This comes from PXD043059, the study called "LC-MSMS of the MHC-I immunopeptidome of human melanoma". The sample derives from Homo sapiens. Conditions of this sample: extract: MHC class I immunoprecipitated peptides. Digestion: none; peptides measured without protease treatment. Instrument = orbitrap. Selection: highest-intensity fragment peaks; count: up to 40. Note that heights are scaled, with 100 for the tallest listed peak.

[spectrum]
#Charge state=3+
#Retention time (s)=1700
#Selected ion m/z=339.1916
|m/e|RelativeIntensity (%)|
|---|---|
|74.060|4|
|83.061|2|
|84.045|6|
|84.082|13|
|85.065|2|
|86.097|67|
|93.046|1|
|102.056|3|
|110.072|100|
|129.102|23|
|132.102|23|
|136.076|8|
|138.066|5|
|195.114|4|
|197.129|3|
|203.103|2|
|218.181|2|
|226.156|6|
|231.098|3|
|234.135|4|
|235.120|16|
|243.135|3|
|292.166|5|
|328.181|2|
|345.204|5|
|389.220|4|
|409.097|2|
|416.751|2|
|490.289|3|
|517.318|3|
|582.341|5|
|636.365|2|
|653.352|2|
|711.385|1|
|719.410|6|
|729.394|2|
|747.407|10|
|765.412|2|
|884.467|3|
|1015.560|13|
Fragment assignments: 132.10 [y(1) +L]; 490.29 [y(4) +KTE]; 653.35 [y(5) +Y]; 235.12 [b(2) +HP]; 884.47 [b(7)]; 243.14 [y(2)-H2O]; 345.20 [b(3)-H2O]; 636.37 [b(5)-H2O]; 1015.56 [precursor]; 203.10 [internal-TE-CO]; 226.16 [internal-PK]; 231.10 [internal-TE]; 292.17 [internal-KY]; 389.22 [internal-PKY]; 517.32 [internal-PKYK]; 747.41 [internal-PKYKTE]; 74.06 [Imm-T]; 84.05 [Imm-E-H2O]; 84.08 [Imm-K-NH3]; 86.10 [Imm-L/I]; 102.06 [Imm-E]; 110.07 [Imm-H]; 136.08 [Imm-Y]
Possible peptides:
1. HPKYKTEL: 99%
Molecular formula: C47H74N12O13
Theoretical neutral mass: 1014.5498 Da
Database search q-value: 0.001
Precursor neutral mass: 1014.553 Da